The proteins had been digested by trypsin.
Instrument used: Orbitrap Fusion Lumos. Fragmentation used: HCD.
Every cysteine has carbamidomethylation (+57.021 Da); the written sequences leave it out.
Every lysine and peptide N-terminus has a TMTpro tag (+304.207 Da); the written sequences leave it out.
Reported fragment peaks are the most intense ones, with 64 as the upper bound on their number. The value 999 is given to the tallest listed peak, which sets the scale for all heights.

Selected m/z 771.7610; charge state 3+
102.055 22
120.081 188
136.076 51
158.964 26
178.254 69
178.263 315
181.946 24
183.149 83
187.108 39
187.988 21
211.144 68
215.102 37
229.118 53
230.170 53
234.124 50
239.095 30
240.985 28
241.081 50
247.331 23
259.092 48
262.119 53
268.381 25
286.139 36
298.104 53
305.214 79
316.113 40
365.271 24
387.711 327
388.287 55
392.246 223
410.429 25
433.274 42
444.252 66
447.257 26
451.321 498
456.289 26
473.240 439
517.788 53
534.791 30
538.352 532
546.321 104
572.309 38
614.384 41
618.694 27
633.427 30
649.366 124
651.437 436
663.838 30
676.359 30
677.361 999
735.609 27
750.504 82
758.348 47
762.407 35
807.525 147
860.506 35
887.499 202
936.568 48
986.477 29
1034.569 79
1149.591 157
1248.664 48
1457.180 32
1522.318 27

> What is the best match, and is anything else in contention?
SPGMPLFDVEEGVLSK (prob. 99%)

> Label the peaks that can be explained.
imm(E) 102.055
imm(F) 120.081
internal PL-CO 183.149
internal DV-CO 187.108
internal PL 211.144
internal DV 215.102
internal VE 229.118
internal EE-H2O 241.081
internal EE 259.092
internal EGV 286.139
internal EEG-H2O 298.104
tag ion 305.214
internal EEG 316.113
b1 392.246
y1 451.321
internal PLFD 473.240
y2 538.352
b3 546.321
internal PLFDV 572.309
y3-H2O 633.427
a4 649.366
y3 651.437
b4 677.361
y4 750.504
y5 807.525
b6 887.499
y6 936.568
b7 1034.569
b8 1149.591
b9 1248.664

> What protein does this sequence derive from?
Cardiomyopathy-associated protein 5 (Cmya5, Q70KF4), residues 2830 to 2845.

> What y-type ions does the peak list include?
y1, y2, y3, y4, y5 and y6.